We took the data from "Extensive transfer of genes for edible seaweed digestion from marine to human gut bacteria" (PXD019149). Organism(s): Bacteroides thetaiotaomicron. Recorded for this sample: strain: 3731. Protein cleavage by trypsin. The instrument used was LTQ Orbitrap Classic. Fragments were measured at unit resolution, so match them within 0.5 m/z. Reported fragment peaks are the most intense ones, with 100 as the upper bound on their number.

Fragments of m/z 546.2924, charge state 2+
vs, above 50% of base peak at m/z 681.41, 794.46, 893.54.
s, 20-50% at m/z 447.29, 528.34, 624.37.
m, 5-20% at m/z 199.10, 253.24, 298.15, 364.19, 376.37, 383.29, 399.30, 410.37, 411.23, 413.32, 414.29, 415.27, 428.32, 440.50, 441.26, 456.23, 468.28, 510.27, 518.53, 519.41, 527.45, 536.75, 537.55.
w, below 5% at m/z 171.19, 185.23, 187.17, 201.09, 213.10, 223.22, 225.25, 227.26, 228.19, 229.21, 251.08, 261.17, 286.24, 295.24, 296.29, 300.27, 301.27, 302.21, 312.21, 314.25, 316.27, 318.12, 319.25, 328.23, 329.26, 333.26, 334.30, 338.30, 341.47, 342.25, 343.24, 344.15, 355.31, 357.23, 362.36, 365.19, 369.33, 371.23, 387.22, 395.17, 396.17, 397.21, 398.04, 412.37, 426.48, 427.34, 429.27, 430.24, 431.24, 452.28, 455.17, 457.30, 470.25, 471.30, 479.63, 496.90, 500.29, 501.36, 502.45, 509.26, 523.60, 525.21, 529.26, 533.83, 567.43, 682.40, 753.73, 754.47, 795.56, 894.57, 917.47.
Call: VVVIGGDNYR
Confidence: 90%
Modified residues: none
Formula: C48H78N14O15
Mass error: -6.3 ppm
Explained intensity: 51%
Source protein: Phosphoribosylformylglycinamidine synthase (purL, A0AAW5ND70)
Location: 385-394
Organism: Bacteroides thetaiotaomicron
Precursor neutral mass: 1090.570 Da
Order not fixed by the main ion series: N8-R10
Matched peaks: [(171.19, "a2"), (199.10, "b2"), (298.15, "b3"), (383.29, "a4"), (411.23, "b4"), (412.37, "b4 isotope"), (447.29, "y8^2+"), (452.28, "y3"), (468.28, "b5"), (567.43, "y4"), (624.37, "y5"), (681.41, "y6"), (682.40, "y6 isotope"), (794.46, "y7"), (795.56, "y7 isotope"), (893.54, "y8"), (894.57, "y8 isotope")]